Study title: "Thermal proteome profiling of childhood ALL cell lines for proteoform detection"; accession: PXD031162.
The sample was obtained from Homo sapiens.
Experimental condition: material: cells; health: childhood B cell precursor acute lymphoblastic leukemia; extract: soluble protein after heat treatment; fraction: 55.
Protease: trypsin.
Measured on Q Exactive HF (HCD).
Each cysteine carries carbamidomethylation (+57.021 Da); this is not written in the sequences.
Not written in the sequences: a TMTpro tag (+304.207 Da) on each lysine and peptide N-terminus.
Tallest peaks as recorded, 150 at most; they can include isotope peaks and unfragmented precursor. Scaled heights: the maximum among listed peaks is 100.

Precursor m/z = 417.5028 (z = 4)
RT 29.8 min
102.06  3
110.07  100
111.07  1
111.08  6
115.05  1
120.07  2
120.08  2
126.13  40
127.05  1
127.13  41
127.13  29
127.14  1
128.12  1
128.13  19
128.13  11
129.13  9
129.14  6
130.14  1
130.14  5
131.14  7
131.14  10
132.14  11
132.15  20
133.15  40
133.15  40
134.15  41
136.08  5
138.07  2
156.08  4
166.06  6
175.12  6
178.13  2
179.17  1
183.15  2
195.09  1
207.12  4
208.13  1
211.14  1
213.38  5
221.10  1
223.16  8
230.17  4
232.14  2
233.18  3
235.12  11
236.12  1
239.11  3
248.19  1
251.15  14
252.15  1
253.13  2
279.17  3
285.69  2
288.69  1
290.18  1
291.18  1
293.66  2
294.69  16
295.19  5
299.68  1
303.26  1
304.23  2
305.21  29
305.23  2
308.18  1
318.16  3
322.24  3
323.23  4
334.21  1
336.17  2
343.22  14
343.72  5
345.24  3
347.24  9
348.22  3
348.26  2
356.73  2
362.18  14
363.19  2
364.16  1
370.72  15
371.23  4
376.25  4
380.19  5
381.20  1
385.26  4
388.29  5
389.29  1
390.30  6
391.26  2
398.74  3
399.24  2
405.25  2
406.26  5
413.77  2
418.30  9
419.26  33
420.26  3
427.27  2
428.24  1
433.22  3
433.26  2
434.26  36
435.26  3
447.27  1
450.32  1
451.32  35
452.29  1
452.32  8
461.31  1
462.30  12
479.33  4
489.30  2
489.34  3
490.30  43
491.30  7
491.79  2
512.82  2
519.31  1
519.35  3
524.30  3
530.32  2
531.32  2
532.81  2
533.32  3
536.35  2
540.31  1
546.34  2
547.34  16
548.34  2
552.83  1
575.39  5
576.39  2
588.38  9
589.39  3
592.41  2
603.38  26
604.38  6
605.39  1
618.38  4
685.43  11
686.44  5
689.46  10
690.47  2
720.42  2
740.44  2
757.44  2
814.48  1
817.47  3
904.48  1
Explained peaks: 102.06 (immonium E) | 110.07 (immonium H) | 111.08 (immonium H 13C) | 126.13 (tag reporter) | 127.13 (tag reporter) | 127.13 (tag reporter) | 127.14 (tag reporter) | 128.12 (tag reporter) | 128.13 (tag reporter) | 128.13 (tag reporter) | 129.13 (tag reporter) | 129.14 (tag reporter) | 130.14 (tag reporter) | 130.14 (tag reporter) | 131.14 (tag reporter) | 131.14 (tag reporter) | 132.14 (tag reporter) | 132.15 (tag reporter) | 133.15 (tag reporter) | 133.15 (tag reporter) | 134.15 (tag reporter) | 207.12 (int(PH-CO)) | 208.13 (int(PH-CO) 13C) | 223.16 (int(IH-CO)) | 235.12 (int(PH)) | 236.12 (int(PH) 13C) | 251.15 (int(IH)) | 252.15 (int(IH) 13C) | 294.69 (y2^2) | 295.19 (y2^2 13C) | 305.21 (tag ion) | 343.22 (y3^2) | 343.72 (y3^2 13C) | 362.18 (int(HLE-H2O)) | 363.19 (int(HLE-H2O) 13C) | 364.16 (int(EPH)) | 370.72 (b4^2) | 371.23 (b4^2 13C) | 380.19 (int(HLE)) | 381.20 (int(HLE) 13C) | 391.26 (a1) | 398.74 (y4-H2O^2) | 399.24 (y4-H2O^2 13C) | 419.26 (b1) | 420.26 (b1 13C) | 427.27 (b5^2) | 451.32 (y1) | 452.32 (y1 13C) | 462.30 (a2) | 490.30 (b2) | 491.30 (b2 13C) | 491.79 (b6^2) | 524.30 (y6-NH3^2) | 532.81 (y6^2) | 533.32 (y6^2 13C) | 540.31 (b7^2) | 575.39 (a3) | 576.39 (a3 13C) | 588.38 (y2) | 589.39 (y2 13C) | 603.38 (b3) | 604.38 (b3 13C) | 605.39 (b3 13C2) | 685.43 (y3) | 686.44 (y3 13C) | 740.44 (b4) | 814.48 (y4)
Top candidate: NAIHLEPHK
ID confidence: 99%
Chemical formula: C63[13C]14H125N17[15N]4O19
Monoisotopic mass: 1665.9812 Da
Error: +0.6 ppm
Bonds covered: 8 of 8
Protein: Headcase protein homolog (HECA, Q9UBI9)
Organism: Homo sapiens
Precursor neutral mass: 1665.982 Da
Order not shown by the fragments: none